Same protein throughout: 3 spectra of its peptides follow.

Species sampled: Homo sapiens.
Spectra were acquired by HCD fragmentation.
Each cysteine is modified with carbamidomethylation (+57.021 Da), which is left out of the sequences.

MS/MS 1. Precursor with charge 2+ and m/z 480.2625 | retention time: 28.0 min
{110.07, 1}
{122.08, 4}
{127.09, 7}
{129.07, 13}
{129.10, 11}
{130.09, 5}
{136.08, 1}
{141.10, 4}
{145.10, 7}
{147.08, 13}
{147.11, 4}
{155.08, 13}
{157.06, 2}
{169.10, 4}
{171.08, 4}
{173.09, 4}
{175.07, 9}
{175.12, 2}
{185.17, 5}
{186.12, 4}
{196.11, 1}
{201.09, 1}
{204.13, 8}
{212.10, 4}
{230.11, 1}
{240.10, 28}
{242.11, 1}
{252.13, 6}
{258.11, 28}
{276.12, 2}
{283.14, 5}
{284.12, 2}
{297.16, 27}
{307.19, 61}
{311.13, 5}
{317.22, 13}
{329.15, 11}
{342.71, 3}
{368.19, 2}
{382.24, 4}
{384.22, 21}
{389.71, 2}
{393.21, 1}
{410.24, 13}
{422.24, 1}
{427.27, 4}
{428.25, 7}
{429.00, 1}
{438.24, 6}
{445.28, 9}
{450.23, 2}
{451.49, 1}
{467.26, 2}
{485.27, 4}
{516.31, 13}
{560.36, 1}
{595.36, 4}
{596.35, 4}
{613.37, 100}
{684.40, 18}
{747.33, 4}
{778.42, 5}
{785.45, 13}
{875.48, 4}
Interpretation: SSTAPAQLGK (0.99)
Ion assignments: y6 = 613.37, y6++ = 307.19, b3-H2O = 258.11, int PAQ = 297.16, y8-H2O++ = 384.22, y7 = 684.40, int TA-H2O = 155.08, y8 = 785.45, y3 = 317.22, y5 = 516.31, int PAQL = 410.24, a2 = 147.08, b4-H2O = 329.15, y1-H2O = 129.10, b2 = 175.07, y4 = 445.28, y2 = 204.13, y4-NH3 = 428.25, int TA-CO = 145.10, y1-NH3 = 130.09, int AP = 169.10, int TA = 173.09, y4-H2O = 427.27, y1 = 147.11, y2-H2O = 186.12, int AP-CO = 141.10, y7++ = 342.71, int PAQLG = 467.26, b3 = 276.12, b2-H2O = 157.06, int APAQ = 368.19

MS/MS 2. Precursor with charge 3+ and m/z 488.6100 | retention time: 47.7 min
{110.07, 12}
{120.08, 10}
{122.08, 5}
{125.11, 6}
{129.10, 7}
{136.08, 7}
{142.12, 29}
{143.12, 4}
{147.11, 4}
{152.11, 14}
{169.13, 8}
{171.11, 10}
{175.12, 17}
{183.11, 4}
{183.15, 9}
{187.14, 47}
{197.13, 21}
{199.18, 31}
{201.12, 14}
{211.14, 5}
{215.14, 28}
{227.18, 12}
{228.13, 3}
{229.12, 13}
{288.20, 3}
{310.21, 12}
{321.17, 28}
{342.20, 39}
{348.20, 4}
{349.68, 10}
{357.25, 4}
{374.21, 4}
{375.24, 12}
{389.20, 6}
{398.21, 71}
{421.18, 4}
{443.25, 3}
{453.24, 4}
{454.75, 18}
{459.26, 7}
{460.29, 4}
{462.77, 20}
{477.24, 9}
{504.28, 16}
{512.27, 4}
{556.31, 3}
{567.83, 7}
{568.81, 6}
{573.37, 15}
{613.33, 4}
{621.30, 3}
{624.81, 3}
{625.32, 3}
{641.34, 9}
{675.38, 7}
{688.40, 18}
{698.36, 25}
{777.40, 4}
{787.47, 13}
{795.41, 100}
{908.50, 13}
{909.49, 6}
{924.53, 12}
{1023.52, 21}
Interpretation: LTLIDLPGHESLR (0.90)
Ion assignments: y7 = 795.41, y7++ = 398.21, a2 = 187.14, int LID = 342.20, int LI-CO = 199.18, b2 = 215.14, y5++ = 321.17, y6 = 698.36, y9 = 1023.52, b2-H2O = 197.13, y8++ = 454.75, y1 = 175.12, y4 = 504.28, int SL = 201.12, int ID = 229.12, y8 = 908.50, imm. H = 110.07, y3 = 375.24, b3-H2O = 310.21, int LI = 227.18, y6++ = 349.68, int LP-CO = 183.15, y5 = 641.34, y10++ = 568.81, y7-H2O++ = 389.20, int LP = 211.14, int SL-H2O = 183.11, y9++ = 512.27, y7-H2O = 777.40, int PGHE = 421.18, int TLID = 443.25, y2 = 288.20, int PGHESL = 621.30

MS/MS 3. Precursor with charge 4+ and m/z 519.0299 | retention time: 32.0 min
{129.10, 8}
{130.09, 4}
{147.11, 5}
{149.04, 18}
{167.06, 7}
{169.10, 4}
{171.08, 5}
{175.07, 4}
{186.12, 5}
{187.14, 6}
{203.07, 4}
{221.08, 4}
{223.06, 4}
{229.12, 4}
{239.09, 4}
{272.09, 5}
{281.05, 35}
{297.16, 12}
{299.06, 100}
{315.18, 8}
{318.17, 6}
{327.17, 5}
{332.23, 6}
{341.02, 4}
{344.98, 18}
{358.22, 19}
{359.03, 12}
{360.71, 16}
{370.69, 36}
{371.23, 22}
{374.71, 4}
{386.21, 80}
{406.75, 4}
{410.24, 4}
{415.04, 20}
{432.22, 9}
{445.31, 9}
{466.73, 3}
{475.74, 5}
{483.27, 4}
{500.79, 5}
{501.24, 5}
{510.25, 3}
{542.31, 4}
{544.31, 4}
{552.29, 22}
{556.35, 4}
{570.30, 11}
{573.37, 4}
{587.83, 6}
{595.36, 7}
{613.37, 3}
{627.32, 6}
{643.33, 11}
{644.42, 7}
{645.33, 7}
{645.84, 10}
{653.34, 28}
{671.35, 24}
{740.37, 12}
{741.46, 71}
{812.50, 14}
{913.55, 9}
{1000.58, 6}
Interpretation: RSAAPSTLDSSSTAPAQLGKK (0.99)
Ion assignments: b4 = 386.21, y7 = 741.46, b7-H2O = 653.34, b7 = 671.35, y7++ = 371.23, b6-H2O = 552.29, a4 = 358.22, y8 = 812.50, int PAQ = 297.16, b6 = 570.30, y4 = 445.31, y9 = 913.55, b3 = 315.18, y1-H2O = 129.10, y12++ = 587.83, y3 = 332.23, y10 = 1000.58, int GK = 186.12, b7-H2O++ = 327.17, y1 = 147.11, y10++ = 500.79, y5 = 573.37, int SS = 175.07, int PAQL = 410.24, int LD = 229.12, y11++ = 544.31, b5 = 483.27, int DS = 203.07, y5-NH3 = 556.35, a6 = 542.31, int AP = 169.10, y8++ = 406.75, y1-NH3 = 130.09

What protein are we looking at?
Signal recognition particle receptor subunit beta (SRPRB, Q9Y5M8).

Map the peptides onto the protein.
LTLIDLPGHESLR (113-125), RSAAPSTLDSSSTAPAQLGKK (208-228), SSTAPAQLGK (218-227).

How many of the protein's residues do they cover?
covered=34; length=271 residues; coverage=13%